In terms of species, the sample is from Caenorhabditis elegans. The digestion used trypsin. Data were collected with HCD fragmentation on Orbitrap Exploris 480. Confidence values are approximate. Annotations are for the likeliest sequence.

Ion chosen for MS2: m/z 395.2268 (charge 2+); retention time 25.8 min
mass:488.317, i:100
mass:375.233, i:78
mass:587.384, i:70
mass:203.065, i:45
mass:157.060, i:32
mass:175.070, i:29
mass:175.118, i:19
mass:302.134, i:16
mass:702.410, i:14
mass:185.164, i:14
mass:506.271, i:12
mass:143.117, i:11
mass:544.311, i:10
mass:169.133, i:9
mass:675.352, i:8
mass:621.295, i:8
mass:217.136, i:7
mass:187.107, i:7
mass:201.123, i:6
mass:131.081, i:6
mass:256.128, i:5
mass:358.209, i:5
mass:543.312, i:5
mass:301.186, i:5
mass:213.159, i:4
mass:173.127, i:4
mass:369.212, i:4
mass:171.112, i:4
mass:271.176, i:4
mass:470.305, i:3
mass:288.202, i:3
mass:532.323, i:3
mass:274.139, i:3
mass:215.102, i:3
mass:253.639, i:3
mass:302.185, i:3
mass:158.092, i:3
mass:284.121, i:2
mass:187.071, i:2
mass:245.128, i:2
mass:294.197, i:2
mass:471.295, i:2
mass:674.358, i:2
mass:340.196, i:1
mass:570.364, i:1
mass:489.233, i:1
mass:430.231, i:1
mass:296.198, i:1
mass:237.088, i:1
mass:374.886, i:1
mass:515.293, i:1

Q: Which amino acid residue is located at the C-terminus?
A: Arginine (R).

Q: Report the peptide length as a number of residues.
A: Length: 7 residues.

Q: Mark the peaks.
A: 175.118 y1 +R, 288.202 y2 +I, 375.233 y3 +S, 488.317 y4 +I, 587.384 y5 +V, 294.197 y5++, 702.410 y6 +D, 203.065 b2 +SD, 302.134 b3 +V, 158.092 y1-NH3, 271.176 y2-NH3, 358.209 y3-NH3, 470.305 y4-H2O, 471.295 y4-NH3, 284.121 b3-H2O, 175.070 a2, 274.139 a3, 173.127 internal-IS-CO, 185.164 internal-VI-CO, 187.107 internal-DV-CO, 201.123 internal-IS, 213.159 internal-VI, 215.102 internal-DV

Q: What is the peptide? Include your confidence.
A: SDVISIR - very strong

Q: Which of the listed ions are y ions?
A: y1, y2, y3, y4, y5 and y6.